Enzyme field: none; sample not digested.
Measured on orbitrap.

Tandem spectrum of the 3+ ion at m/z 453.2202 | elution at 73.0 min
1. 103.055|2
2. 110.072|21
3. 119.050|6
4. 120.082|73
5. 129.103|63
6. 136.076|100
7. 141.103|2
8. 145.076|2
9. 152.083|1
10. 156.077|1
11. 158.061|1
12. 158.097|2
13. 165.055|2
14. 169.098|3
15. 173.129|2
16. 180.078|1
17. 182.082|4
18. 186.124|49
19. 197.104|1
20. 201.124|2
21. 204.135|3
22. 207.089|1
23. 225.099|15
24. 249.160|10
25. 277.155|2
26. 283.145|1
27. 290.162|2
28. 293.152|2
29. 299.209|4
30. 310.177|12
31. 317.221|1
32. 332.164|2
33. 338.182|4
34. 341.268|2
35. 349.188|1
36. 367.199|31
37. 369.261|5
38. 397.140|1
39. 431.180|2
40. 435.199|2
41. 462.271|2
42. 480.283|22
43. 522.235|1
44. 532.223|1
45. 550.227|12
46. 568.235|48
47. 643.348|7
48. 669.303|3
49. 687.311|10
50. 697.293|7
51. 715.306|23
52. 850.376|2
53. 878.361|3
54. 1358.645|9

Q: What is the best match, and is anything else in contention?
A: HSLDDFYIGKY
P(correct): 99%

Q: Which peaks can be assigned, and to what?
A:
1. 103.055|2 none
2. 110.072|21 imm H
3. 119.050|6 none
4. 120.082|73 imm F
5. 129.103|63 none
6. 136.076|100 imm Y
7. 141.103|2 none
8. 145.076|2 none
9. 152.083|1 none
10. 156.077|1 none
11. 158.061|1 none
12. 158.097|2 none
13. 165.055|2 none
14. 169.098|3 none
15. 173.129|2 int. SL-CO
16. 180.078|1 none
17. 182.082|4 y1
18. 186.124|49 int. GK
19. 197.104|1 a2
20. 201.124|2 int. SL
21. 204.135|3 none
22. 207.089|1 b2-H2O
23. 225.099|15 b2
24. 249.160|10 int. YI-CO
25. 277.155|2 int. YI
26. 283.145|1 none
27. 290.162|2 none
28. 293.152|2 y2-NH3
29. 299.209|4 int. IGK
30. 310.177|12 y2
31. 317.221|1 none
32. 332.164|2 none
33. 338.182|4 b3
34. 341.268|2 none
35. 349.188|1 y3-H2O
36. 367.199|31 y3
37. 369.261|5 none
38. 397.140|1 none
39. 431.180|2 int. SLDD
40. 435.199|2 b4-H2O
41. 462.271|2 y4-H2O
42. 480.283|22 y4
43. 522.235|1 none
44. 532.223|1 none
45. 550.227|12 b5-H2O
46. 568.235|48 b5
47. 643.348|7 y5
48. 669.303|3 none
49. 687.311|10 a6
50. 697.293|7 b6-H2O
51. 715.306|23 b6
52. 850.376|2 a7
53. 878.361|3 b7
54. 1358.645|9 none

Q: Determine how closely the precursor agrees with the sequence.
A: +2.8 ppm, based on a calculated m/z of 453.2189.